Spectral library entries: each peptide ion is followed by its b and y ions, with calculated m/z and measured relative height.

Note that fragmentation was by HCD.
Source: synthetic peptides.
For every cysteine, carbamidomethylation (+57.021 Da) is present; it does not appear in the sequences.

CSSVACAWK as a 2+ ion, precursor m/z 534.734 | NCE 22
mz[821.397]=100 (y_7)
mz[635.297]=74 (y_5)
mz[248.070]=44 (b_2)
mz[734.365]=30 (y_6)
mz[147.113]=27 (y_1)
mz[564.260]=19 (y_4)
mz[908.429]=17 (y_8)
mz[333.192]=15 (y_2)
mz[335.102]=13 (b_3)
mz[404.229]=10 (y_3)
mz[434.170]=6 (b_4)
mz[922.355]=3 (b_8)

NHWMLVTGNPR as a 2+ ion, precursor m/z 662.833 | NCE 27
mz[252.109]=100 (b_2)
mz[1073.556]=98 (y_9)
mz[887.477]=76 (y_8)
mz[438.188]=40 (b_3)
mz[643.352]=30 (y_6)
mz[756.436]=27 (y_7)
mz[544.284]=27 (y_5)
mz[605.811]=26 (y_10^2)
mz[569.229]=20 (b_4)
mz[272.172]=17 (y_2)
mz[682.313]=15 (b_5)
mz[175.119]=9 (y_1)
mz[443.236]=4 (y_4)
mz[781.381]=4 (b_6)

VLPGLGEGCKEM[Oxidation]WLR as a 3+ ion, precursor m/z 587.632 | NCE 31
mz[774.869]=100 (y_13^2)
mz[726.342]=49 (y_12^2)
mz[641.289]=33 (y_10^2)
mz[697.831]=23 (y_11^2)
mz[213.160]=17 (b_2)
mz[548.257]=10 (y_8^2)
mz[175.119]=8 (y_1)
mz[750.360]=7 (y_5)
mz[1095.507]=5 (y_8)
mz[474.282]=4 (y_3)
mz[621.318]=4 (y_4)
mz[612.779]=4 (y_9^2)
mz[288.203]=4 (y_2)
mz[878.455]=3 (y_6)
mz[1281.571]=2 (y_10)
mz[1038.486]=1 (y_7)
mz[519.747]=1 (y_7^2)
mz[831.411]=1 (y_14^2)
mz[439.731]=1 (y_6^2)
mz[310.213]=1 (b_3)
mz[1224.550]=1 (y_9)
mz[367.234]=1 (b_4)